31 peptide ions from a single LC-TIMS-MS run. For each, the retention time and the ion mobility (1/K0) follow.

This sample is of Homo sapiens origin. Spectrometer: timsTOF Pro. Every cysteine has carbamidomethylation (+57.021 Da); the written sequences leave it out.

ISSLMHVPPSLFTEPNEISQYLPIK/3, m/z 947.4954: 100.2 min, 1/K0 1.006
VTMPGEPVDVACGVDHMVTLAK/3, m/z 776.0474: 76.1 min, 1/K0 1.036
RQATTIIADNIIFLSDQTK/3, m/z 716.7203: 75.8 min, 1/K0 0.885
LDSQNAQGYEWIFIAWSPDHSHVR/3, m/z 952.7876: 85.7 min, 1/K0 1.129
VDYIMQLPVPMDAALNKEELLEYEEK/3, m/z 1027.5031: 94.8 min, 1/K0 1.077
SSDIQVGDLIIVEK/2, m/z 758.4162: 73.3 min, 1/K0 1.039
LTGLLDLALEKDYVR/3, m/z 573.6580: 78.3 min, 1/K0 0.839
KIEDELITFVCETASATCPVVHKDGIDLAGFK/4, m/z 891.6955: 96.8 min, 1/K0 1.061
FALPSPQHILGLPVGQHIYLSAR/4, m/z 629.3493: 84.0 min, 1/K0 0.991
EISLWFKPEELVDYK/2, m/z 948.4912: 86.3 min, 1/K0 1.152
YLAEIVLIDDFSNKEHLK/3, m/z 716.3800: 76.0 min, 1/K0 0.970
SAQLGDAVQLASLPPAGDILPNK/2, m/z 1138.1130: 84.5 min, 1/K0 1.283
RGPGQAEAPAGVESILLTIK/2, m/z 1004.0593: 75.0 min, 1/K0 1.215
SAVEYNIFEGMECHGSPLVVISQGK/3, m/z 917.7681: 85.6 min, 1/K0 0.995
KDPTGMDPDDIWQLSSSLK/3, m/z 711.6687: 79.7 min, 1/K0 0.887
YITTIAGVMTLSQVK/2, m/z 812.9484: 78.2 min, 1/K0 1.156
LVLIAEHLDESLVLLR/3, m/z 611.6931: 90.5 min, 1/K0 0.853
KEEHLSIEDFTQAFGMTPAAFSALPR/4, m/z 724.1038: 96.8 min, 1/K0 0.923
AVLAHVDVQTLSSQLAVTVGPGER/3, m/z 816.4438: 77.8 min, 1/K0 1.069
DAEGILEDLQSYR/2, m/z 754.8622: 79.3 min, 1/K0 1.030
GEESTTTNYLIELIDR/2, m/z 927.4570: 88.8 min, 1/K0 1.137
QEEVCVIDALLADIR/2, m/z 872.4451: 102.5 min, 1/K0 1.105
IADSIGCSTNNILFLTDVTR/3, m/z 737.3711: 86.6 min, 1/K0 0.979
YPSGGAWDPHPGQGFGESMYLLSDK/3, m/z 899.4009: 74.8 min, 1/K0 1.014
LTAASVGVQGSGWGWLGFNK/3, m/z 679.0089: 86.0 min, 1/K0 0.950
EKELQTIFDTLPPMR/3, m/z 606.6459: 77.0 min, 1/K0 0.818
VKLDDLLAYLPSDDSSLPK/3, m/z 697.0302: 90.2 min, 1/K0 0.918
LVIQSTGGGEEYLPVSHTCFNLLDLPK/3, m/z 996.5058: 88.8 min, 1/K0 1.022
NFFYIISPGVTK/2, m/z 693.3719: 78.3 min, 1/K0 0.999
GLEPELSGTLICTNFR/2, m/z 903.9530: 77.0 min, 1/K0 1.131
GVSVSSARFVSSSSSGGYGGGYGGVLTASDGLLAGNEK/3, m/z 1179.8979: 82.2 min, 1/K0 1.113